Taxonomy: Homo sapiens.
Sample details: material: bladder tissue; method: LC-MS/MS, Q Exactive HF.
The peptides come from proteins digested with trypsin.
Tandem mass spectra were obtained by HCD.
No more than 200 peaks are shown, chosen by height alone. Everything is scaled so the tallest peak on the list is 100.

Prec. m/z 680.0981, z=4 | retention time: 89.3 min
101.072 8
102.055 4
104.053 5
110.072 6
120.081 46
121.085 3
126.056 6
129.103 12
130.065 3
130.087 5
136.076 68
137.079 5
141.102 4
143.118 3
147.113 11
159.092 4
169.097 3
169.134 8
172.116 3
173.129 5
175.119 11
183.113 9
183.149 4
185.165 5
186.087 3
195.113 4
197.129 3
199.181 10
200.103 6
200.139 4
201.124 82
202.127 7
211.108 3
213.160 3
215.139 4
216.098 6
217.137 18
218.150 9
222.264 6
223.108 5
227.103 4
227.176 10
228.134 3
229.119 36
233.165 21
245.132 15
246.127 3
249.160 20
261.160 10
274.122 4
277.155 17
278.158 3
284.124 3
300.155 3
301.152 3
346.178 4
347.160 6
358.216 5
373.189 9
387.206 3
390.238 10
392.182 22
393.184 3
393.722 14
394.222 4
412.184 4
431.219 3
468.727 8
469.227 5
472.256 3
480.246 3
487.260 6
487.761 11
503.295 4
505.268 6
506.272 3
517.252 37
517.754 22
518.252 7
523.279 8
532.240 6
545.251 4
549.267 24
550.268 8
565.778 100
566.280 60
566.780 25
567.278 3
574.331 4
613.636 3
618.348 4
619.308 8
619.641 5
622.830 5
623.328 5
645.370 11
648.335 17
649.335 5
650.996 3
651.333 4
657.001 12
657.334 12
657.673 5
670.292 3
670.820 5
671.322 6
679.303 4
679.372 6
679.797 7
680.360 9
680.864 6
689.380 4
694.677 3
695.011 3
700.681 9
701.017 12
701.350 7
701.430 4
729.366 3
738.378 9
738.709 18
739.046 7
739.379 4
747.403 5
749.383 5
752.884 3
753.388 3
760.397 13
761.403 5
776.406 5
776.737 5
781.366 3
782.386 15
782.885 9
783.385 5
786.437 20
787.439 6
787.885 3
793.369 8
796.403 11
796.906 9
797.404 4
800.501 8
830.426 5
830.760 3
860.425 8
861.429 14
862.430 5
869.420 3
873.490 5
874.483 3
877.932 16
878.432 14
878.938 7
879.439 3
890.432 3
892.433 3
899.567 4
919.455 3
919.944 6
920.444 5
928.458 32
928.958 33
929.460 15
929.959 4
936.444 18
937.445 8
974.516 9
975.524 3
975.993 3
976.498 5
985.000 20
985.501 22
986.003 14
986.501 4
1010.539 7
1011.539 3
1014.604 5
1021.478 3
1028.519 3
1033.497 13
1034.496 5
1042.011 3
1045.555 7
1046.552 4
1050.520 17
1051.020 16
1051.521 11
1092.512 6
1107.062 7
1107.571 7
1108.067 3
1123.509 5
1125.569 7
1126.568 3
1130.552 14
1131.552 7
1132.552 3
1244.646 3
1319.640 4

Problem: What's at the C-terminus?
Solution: Arginine (R)

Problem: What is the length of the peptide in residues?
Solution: Peptide length = 23 residues.

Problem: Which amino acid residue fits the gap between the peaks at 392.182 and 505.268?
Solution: The two peaks differ by 113.086; this matches leucine or isoleucine (L/I), residue mass 113.084.

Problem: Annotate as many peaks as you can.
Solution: 175.119 y1, 503.295 y4, 574.331 y5, 645.370 y6, 760.397 y7, 1010.539 y9, 1125.569 y10, 752.884 y13²⁺, 796.403 y14²⁺, 877.932 y15²⁺, 928.458 y16²⁺, 619.308 y16³⁺, 985.000 y17²⁺, 657.001 y17³⁺, 1050.520 y18²⁺, 700.681 y18³⁺, 1107.062 y19²⁺, 738.378 y19³⁺, 830.426 y21³⁺, 229.119 b2, 392.182 b3, 505.268 b4, 618.348 b5, 787.885 y14-NH3²⁺, 869.420 y15-NH3²⁺, 919.455 y16-H2O²⁺, 919.944 y16-NH3²⁺, 975.993 y17-H2O²⁺, 1042.011 y18-NH3²⁺, 211.108 b2-H2O, 487.260 b4-H2O, 201.124 a2, 300.155 LDA internal, 346.178 MLT internal, 358.216 LLM internal, 390.238 LYL internal, 518.252 HKDH internal, 101.072 immonium Q, 104.053 immonium M, 110.072 immonium H, 136.076 immonium Y, 137.079 immonium Y+i, 202.127 a2+i, 393.184 b3+i, 506.272 b4+i, 619.641 y16³⁺+i, 657.334 y17³⁺+i, 657.673 y17³⁺+2i, 701.017 y18³⁺+i, 701.350 y18³⁺+2i, 738.709 y19³⁺+i, 739.046 y19³⁺+2i, 739.379 y19³⁺+3i, 753.388 y13²⁺+i, 761.403 y7+i, 796.906 y14²⁺+i, 797.404 y14²⁺+2i, 830.760 y21³⁺+i, 878.432 y15²⁺+i, 878.938 y15²⁺+2i, 879.439 y15²⁺+3i, 920.444 y16-NH3²⁺+i, 928.958 y16²⁺+i, 929.460 y16²⁺+2i, 929.959 y16²⁺+3i, 976.498 y17-H2O²⁺+i, 985.501 y17²⁺+i, 986.003 y17²⁺+2i, 986.501 y17²⁺+3i, 1011.539 y9+i, 1051.020 y18²⁺+i, 1051.521 y18²⁺+2i, 1107.571 y19²⁺+i, 1108.067 y19²⁺+2i, 1126.568 y10+i

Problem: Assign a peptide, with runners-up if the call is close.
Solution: DLYLLMLTYSNHKDHLDAASLQR
Match confidence: 99%

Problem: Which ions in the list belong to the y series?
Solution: y1, y4, y5, y6, y7, y9, y10, y13, y14, y15, y16, y17, y18, y19 and y21.

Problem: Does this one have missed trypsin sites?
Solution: Uncut after K13; total 1.